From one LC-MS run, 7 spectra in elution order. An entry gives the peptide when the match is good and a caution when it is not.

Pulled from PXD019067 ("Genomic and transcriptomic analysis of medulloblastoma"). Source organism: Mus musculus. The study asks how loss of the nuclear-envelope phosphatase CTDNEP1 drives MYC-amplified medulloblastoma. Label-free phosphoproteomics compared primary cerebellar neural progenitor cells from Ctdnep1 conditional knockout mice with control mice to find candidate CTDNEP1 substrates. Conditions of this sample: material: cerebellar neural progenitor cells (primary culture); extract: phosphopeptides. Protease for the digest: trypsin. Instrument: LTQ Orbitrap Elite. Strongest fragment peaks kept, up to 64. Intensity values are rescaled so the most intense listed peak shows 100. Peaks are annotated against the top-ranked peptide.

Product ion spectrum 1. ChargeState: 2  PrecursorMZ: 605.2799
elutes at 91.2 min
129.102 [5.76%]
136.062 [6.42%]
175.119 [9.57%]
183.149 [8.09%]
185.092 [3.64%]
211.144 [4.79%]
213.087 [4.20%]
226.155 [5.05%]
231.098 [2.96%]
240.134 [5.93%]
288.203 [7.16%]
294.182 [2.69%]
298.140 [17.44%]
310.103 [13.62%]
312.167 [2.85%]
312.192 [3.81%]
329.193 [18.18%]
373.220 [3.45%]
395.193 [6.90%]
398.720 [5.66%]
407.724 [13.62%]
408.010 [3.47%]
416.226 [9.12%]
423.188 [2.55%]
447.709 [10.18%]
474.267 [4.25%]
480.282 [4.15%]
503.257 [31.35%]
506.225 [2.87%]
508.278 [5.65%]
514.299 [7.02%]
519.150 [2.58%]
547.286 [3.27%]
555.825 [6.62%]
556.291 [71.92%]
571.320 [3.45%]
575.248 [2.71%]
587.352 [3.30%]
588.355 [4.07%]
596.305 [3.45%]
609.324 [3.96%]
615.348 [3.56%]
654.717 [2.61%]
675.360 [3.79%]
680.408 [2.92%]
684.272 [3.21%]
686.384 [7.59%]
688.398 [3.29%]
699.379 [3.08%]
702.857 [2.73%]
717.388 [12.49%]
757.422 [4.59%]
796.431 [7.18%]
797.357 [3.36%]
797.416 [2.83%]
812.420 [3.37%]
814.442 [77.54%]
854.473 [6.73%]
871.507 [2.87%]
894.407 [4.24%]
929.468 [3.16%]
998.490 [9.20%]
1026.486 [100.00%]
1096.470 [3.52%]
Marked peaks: 175.119 is y(1); 329.193 is y(3); 416.226 is y(4); 503.257 is y(5); 717.388 is y(7); 814.442 is y(8); 407.724 is y(8)++; 929.468 is y(9); 1096.470 is y(10); 312.167 is y(3)-NH3; 699.379 is y(7)-H2O; 796.431 is y(8)-H2O; 797.416 is y(8)-NH3; 398.720 is y(8)-H2O++; 998.490 is y(10)-H3PO4; 298.140 is b(3)-H3PO4; 395.193 is b(4)-H3PO4; 508.278 is b(5)-H3PO4; 609.324 is b(6)-H3PO4; 556.291 is precursor-H3PO4++; 183.149 is int. PL-CO; 185.092 is int. SP; 211.144 is int. PL; 213.087 is int. DP; 294.182 is int. PLT-H2O; 312.192 is int. PLT
Peptide call: IS(ph)DPLTSSPGR
Posterior probability: 99%
Theoretical neutral mass: 1208.5438 Da | Order not shown by the fragments: L5-T6, P9-G10

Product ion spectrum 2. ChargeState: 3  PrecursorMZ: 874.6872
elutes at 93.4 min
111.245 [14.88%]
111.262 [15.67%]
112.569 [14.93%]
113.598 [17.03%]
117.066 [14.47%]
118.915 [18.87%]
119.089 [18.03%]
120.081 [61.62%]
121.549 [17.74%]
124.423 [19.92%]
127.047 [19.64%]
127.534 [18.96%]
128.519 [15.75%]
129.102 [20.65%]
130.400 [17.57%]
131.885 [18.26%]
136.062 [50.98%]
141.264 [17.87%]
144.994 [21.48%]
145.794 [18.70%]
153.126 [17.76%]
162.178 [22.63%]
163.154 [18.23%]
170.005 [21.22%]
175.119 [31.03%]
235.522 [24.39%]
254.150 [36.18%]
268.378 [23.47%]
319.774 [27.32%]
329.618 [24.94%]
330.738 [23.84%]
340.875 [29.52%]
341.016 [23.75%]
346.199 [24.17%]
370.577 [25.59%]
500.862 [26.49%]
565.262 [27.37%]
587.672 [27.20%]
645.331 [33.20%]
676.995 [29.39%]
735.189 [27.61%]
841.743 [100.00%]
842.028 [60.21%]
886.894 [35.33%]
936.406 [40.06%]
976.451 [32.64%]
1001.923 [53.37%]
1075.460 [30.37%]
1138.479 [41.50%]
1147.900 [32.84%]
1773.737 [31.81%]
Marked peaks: 175.119 is y(1); 936.406 is y(8); 886.894 is y(15)++; 1001.923 is y(17)++; 1075.460 is y(18)++; 1138.479 is y(20)-H3PO4++; 842.028 is precursor-H3PO4+++; 120.081 is Imm-F
Peptide call: FTGS(ph)FDDDAEIHRDPYGEEADR
Posterior probability: 85%
Next best: FT(ph)GSFDDDAEIHRDPYGEEADR (confidence 5%)
Theoretical neutral mass: 2621.0344 Da | Order not shown by the fragments: F1-S4, D8-D14, P15-D21

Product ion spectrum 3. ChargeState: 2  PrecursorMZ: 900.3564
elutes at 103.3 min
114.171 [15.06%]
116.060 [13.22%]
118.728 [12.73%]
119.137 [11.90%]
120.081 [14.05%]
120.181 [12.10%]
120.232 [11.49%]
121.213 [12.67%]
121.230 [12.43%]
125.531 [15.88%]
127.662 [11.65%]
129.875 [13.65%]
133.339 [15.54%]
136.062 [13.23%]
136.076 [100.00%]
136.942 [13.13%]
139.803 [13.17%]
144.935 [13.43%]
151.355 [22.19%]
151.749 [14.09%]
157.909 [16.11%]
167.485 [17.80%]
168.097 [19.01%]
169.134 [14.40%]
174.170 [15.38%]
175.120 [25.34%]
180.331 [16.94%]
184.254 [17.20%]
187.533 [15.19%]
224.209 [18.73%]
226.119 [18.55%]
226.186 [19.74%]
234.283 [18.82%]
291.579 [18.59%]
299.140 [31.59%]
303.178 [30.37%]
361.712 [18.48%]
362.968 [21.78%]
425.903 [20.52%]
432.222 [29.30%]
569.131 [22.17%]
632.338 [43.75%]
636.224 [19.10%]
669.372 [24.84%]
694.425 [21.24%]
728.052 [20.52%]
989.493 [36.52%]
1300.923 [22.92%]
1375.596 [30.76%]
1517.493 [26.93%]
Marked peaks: 175.120 is y(1); 303.178 is y(2); 432.222 is y(3); 632.338 is y(5); 989.493 is y(8); 1375.596 is y(12)-H3PO4; 299.140 is a(2); 136.076 is Imm-Y
Peptide call: YYS(ph)DSDDELTVEQR
Posterior probability: 45%
Next best: YYSDS(ph)DDELTVEQR (confidence 45%)

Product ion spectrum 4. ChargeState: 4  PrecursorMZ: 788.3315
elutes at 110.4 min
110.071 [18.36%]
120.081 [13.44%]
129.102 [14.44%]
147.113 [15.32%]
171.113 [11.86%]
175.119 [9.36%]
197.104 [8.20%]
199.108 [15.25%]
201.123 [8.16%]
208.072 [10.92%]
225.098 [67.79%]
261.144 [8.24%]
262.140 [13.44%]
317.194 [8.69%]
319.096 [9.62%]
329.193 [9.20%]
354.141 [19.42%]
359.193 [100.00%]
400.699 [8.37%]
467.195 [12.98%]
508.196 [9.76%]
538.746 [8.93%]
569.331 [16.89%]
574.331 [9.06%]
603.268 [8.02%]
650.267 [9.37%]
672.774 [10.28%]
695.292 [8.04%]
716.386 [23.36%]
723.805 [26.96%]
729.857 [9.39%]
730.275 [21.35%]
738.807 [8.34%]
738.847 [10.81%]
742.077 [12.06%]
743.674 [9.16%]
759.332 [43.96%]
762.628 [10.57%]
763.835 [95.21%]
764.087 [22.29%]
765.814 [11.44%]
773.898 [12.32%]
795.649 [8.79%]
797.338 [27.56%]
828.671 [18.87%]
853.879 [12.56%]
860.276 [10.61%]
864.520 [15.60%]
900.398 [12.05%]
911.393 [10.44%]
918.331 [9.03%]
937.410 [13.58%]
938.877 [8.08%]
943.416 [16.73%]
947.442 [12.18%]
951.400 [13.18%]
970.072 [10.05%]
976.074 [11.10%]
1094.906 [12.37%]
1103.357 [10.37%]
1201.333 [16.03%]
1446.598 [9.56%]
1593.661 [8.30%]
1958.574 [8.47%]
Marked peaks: 147.113 is y(1); 262.140 is y(2); 359.193 is y(3); 569.331 is y(5); 864.520 is y(8); 716.386 is y(13)++; 773.898 is y(14)++; 743.674 is y(20)+++; 976.074 is y(27)+++; 225.098 is b(2); 354.141 is b(3); 860.276 is b(16)++; 129.102 is y(1)-H2O; 1094.906 is b(21)-H3PO4++; 197.104 is a(2); 763.835 is precursor-H3PO4++++; 110.071 is Imm-H; 120.081 is Imm-F; 764.087 is precursor-H3PO4++++ iso1
Peptide call: SHETDGGS(ph)AHGDEEDDGPHFEPVVPLPDK
Posterior probability: 55%
Next best: SHET(ph)DGGSAHGDEEDDGPHFEPVVPLPDK (confidence 35%)

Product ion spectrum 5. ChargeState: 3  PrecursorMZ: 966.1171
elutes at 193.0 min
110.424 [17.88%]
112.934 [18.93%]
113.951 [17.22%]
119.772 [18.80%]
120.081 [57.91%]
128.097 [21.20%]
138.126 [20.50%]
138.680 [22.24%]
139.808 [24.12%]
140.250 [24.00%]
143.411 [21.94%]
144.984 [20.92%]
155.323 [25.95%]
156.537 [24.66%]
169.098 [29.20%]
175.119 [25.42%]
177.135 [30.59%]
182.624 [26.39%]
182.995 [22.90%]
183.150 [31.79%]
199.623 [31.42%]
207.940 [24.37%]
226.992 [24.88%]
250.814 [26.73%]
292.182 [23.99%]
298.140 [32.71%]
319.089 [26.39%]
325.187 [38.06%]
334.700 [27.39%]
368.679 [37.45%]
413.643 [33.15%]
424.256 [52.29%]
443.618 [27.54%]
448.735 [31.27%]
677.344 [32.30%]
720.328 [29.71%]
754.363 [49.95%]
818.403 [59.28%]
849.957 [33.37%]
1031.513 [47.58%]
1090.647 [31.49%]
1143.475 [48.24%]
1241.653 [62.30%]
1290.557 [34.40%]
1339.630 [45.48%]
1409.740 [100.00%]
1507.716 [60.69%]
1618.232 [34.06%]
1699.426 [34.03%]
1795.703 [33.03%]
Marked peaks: 175.119 is y(1); 1339.630 is y(12); 1507.716 is y(14); 754.363 is y(14)++; 1143.475 is b(11); 1290.557 is b(12); 818.403 is y(8)-H3PO4; 1031.513 is y(10)-H3PO4; 1241.653 is y(12)-H3PO4; 1409.740 is y(14)-H3PO4; 298.140 is b(3)-H2O; 325.187 is int. PLN; 424.256 is int. PLNV; 120.081 is Imm-F
Peptide call: LSDASPAEDEQFVPAPLNVAET(ph)SSSVR
Posterior probability: 35%
Next best: LSDASPAEDEQFVPAPLNVAETS(ph)SSVR (confidence 30%); LSDASPAEDEQFVPAPLNVAETSS(ph)SVR (confidence 15%); LSDASPAEDEQFVPAPLNVAETSSS(ph)VR (confidence 10%)

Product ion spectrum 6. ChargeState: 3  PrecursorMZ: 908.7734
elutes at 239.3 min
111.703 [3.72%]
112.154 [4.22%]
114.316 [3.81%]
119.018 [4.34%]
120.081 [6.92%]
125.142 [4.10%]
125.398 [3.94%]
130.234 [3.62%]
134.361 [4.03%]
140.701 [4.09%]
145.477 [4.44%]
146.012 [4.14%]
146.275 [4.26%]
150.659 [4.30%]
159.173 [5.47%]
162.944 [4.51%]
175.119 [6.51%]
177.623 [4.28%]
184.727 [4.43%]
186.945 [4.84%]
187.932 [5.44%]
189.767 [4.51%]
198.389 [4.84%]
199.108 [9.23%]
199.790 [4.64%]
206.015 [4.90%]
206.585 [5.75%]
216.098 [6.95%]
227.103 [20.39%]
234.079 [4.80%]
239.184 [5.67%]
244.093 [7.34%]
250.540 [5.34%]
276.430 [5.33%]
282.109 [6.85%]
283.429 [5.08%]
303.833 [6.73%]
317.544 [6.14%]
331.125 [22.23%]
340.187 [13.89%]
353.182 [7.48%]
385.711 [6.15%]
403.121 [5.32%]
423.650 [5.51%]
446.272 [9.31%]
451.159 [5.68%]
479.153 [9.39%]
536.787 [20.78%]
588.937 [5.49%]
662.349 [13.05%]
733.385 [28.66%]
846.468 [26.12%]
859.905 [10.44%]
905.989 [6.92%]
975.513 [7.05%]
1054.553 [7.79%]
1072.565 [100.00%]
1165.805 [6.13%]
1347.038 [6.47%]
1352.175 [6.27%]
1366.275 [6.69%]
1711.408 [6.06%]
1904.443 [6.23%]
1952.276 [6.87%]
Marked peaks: 175.119 is y(1); 446.272 is y(4); 662.349 is y(6); 733.385 is y(7); 846.468 is y(8); 975.513 is y(9); 1072.565 is y(10); 536.787 is y(10)++; 479.153 is b(4); 1054.553 is y(10)-H2O; 282.109 is b(3)-H3PO4; 451.159 is a(4); 199.108 is int. PE-CO; 216.098 is int. SQ; 227.103 is int. PE; 244.093 is int. QD; 331.125 is int. SQD; 340.187 is int. IPE
Peptide call: S(ph)PDVISSASTALSQDIPEIASEALSR
Posterior probability: 85%
Theoretical neutral mass: 2723.2903 Da | Order not shown by the fragments: S1-V4, I5-I16, S21-E22, A23-S25

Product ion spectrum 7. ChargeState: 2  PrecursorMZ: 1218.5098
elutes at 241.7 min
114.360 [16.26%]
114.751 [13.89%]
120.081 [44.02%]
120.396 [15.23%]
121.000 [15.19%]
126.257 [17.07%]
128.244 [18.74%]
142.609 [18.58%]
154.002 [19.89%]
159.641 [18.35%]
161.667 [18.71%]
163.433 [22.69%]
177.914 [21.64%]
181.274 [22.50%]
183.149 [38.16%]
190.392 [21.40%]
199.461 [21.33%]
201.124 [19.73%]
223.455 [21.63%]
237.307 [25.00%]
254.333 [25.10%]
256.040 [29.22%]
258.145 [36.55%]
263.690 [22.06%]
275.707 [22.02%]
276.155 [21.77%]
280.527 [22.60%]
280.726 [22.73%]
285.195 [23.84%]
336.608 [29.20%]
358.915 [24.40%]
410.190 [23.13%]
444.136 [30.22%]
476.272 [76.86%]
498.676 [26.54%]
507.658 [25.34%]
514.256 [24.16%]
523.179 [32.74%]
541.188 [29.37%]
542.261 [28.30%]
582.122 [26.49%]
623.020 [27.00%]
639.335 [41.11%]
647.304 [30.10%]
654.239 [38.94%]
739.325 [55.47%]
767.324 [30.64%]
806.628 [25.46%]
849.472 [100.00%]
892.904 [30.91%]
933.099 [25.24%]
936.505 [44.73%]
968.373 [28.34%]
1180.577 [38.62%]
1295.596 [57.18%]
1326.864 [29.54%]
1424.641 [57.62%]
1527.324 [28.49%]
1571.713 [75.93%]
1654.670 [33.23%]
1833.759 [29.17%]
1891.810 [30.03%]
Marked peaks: 276.155 is y(2); 476.272 is y(4); 639.335 is y(5); 849.472 is y(7); 936.505 is y(8); 1180.577 is y(10); 1295.596 is y(11); 1424.641 is y(12); 1571.713 is y(13); 258.145 is y(2)-H2O; 654.239 is b(7)-H3PO4; 767.324 is b(8)-H3PO4; 120.081 is Imm-F
Peptide call: (ac)-ASGDDS(ph)PIFEDDESPLYSLEK
Posterior probability: 95%
Theoretical neutral mass: 2434.9941 Da | Order not shown by the fragments: A1-I8, D12-E13, P15-L16, S18-L19, E20-K21